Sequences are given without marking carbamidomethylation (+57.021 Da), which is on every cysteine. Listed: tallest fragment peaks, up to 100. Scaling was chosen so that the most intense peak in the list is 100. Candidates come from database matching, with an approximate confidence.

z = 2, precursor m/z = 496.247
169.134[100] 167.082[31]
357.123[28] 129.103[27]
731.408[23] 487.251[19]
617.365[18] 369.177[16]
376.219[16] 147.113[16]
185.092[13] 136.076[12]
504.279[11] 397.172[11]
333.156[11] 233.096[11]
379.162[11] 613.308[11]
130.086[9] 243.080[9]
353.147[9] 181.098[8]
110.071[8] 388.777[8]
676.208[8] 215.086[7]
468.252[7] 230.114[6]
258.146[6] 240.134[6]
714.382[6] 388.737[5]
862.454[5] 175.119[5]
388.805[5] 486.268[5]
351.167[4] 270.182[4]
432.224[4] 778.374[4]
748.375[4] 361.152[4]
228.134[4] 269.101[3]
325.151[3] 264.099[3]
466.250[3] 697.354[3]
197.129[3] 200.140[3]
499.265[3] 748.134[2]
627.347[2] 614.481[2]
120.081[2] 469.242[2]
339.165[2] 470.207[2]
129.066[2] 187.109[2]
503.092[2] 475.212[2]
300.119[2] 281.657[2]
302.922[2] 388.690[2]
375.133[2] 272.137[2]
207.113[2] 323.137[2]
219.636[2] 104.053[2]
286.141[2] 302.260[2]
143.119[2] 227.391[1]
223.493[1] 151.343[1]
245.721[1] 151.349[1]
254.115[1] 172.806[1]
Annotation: 357.123 is b3-H2O | 129.103 is y1-H2O | 731.408 is y6 | 487.251 is precursor-H2O^2 | 617.365 is y5 | 376.219 is y3 | 147.113 is y1 | 504.279 is y4 | 233.096 is a2 | 130.086 is y1-NH3 | 243.080 is b2-H2O | 258.146 is y2-NH3 | 714.382 is y6-NH3 | 862.454 is y7 | 486.268 is y4-H2O | 470.207 is b4-H2O | 375.133 is b3 | 104.053 is immonium M
Interpretation: EMNLQTQK (very high)
Modifications: none
Chemical formula: C40H70N12O15S
Intensity explained: 35%
Backbone bonds with an ion: 6 of 7
Precursor neutral mass: 990.479 Da
Residues the ladder does not order: T6-Q7

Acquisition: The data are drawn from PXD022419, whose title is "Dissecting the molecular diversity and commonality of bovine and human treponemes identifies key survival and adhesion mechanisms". Experimental condition: organism: Treponema phagedenis; material: cell pellet. Proteins were digested with trypsin. Which instrument? Q Exactive.